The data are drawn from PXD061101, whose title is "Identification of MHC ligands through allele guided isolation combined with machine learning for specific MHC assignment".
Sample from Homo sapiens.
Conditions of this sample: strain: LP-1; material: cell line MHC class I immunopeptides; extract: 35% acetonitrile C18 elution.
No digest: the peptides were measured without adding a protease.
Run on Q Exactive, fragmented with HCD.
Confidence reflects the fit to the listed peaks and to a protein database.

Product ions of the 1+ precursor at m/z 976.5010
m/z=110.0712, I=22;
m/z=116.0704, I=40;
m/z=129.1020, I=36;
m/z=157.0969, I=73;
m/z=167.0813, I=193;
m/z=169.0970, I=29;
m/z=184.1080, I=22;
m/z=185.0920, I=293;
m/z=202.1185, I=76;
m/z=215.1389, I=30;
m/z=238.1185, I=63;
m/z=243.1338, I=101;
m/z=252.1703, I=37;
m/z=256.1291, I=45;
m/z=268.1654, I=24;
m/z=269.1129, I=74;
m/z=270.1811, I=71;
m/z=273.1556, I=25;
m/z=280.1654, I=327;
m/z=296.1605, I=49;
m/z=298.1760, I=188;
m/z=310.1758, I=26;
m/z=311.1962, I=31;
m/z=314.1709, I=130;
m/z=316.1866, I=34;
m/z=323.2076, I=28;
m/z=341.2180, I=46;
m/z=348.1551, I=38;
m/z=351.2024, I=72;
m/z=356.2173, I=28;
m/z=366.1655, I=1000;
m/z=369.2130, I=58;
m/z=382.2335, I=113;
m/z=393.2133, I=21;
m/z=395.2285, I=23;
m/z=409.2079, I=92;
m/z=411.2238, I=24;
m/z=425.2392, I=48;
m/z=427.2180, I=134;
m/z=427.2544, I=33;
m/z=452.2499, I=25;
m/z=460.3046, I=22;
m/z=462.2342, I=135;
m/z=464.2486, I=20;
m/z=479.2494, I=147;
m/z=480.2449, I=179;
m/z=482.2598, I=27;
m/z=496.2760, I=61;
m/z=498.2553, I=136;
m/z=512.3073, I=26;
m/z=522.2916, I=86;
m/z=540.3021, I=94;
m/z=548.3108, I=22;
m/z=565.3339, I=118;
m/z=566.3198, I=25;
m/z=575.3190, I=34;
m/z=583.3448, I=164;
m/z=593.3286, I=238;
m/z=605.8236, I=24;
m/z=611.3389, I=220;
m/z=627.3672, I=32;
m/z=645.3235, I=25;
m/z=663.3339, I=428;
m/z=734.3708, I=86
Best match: ELAPSLPSY
Assignment confidence: very high, 99%
Modified residues: none; Formula: C45H69N9O15; Mass error: +2.5 ppm; Bond coverage: 6 of 8; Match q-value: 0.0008
Fragment matches: 269.1129 y2; 366.1655 y3; 479.2494 y4; 663.3339 y6; 734.3708 y7; 243.1338 b2; 314.1709 b3; 411.2238 b4; 498.2553 b5; 611.3389 b6; 348.1551 y3-18; 645.3235 y6-18; 393.2133 b4-18; 480.2449 b5-18; 593.3286 b6-18; 215.1389 a2; 583.3448 a6; 157.0969 int(PS-28); 167.0813 int(PS-18); 169.0970 int(AP); 185.0920 int(PS); 238.1185 int(APS-18); 256.1291 int(APS); 280.1654 int(PSL-18); 298.1760 int(PSL); 369.2130 int(LAPS); 395.2285 int(PSLP); 482.2598 int(PSLPS)